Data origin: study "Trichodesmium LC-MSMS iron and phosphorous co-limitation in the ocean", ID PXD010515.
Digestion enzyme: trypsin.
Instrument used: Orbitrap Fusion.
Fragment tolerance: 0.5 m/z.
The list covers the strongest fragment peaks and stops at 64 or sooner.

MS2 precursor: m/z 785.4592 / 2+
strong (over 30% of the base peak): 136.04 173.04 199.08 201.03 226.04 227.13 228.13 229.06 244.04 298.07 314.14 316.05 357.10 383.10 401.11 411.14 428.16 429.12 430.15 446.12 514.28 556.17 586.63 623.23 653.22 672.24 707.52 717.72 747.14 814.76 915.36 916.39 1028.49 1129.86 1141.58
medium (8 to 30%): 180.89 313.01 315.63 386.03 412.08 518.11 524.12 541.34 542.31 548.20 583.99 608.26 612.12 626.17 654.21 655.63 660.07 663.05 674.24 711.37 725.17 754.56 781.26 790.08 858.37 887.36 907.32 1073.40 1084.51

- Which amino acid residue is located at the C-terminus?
  Lysine, K.

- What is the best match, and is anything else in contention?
  IDSILIETSGLALPK [99%]

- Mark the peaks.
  {"244.04": "y2", "357.10": "y3", "428.16": "y4", "541.34": "y5", "915.36": "y9", "1028.49": "y10", "1141.58": "y11", "229.06": "b2", "316.05": "b3", "429.12": "b4", "226.04": "y2-H2O", "298.07": "b3-H2O", "411.14": "b4-H2O", "524.12": "b5-H2O", "201.03": "a2", "401.11": "a4"}

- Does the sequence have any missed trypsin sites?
  The peptide contains none.

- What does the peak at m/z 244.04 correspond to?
  The signal at m/z 244.04 corresponds to y2, namely the last 2 residues (PK), charge 1+.